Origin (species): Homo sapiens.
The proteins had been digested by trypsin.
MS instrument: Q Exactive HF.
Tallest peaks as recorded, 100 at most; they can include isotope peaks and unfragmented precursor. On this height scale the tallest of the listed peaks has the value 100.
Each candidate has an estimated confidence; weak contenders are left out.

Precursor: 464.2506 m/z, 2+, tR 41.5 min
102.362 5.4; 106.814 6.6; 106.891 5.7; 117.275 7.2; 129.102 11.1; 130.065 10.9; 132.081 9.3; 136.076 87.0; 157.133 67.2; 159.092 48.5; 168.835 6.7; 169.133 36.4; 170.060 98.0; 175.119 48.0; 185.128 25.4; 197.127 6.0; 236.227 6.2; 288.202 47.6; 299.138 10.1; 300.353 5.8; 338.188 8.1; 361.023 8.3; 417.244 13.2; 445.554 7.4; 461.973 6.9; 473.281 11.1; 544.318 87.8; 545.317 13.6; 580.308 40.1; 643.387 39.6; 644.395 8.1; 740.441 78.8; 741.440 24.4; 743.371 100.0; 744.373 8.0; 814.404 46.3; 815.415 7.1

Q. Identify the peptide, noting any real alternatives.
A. LAYYEIR
Estimated confidence: very strong, 99%

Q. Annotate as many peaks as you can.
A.
- 175.119: y1
- 288.202: y2
- 417.244: y3
- 580.308: y4
- 743.371: y5
- 814.404: y6
- 185.128: b2
- 157.133: a2
- 136.076: imm Y
- 744.373: y5 isotope
Probable co-eluting peptide: WPVAGQIR, charge 2, m/z 463.76; its peaks: y4 473.281, y5 544.318, y6 643.387, y7 740.441